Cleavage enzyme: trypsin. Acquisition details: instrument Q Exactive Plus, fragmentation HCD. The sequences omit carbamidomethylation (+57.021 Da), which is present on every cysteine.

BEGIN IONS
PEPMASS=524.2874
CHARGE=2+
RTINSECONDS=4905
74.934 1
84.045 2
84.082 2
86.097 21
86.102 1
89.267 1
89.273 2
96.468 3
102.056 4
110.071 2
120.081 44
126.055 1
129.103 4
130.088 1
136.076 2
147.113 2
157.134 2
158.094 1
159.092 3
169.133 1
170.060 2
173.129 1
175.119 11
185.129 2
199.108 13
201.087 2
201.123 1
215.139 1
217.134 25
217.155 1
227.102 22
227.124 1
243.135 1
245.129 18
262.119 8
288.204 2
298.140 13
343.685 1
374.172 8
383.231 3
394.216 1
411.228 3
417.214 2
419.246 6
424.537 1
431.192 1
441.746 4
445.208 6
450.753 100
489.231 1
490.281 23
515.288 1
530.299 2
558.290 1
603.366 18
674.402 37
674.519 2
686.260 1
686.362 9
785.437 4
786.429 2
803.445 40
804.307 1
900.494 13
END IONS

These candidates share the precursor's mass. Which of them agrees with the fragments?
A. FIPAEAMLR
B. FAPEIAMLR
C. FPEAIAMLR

The peptide is FPEAIAMLR (C).

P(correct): 99%
Fragment assignments: [(84.05, "imm. E-H2O"), (86.10, "imm. L/I"), (102.06, "imm. E"), (120.08, "imm. F"), (157.13, "internal-AI-CO"), (158.09, "y1-NH3"), (175.12, "y1"), (185.13, "internal-AI"), (199.11, "internal-PE-CO"), (201.09, "internal-EA"), (217.13, "a2"), (227.10, "internal-PE"), (245.13, "b2"), (288.20, "y2"), (298.14, "internal-PEA"), (374.17, "b3"), (417.21, "a4"), (419.25, "y3"), (441.75, "y8-H2O 2+"), (445.21, "b4"), (450.75, "y8 2+"), (490.28, "y4"), (530.30, "a5"), (558.29, "b5"), (603.37, "y5"), (674.40, "y6"), (785.44, "y7-H2O"), (803.45, "y7"), (900.49, "y8")]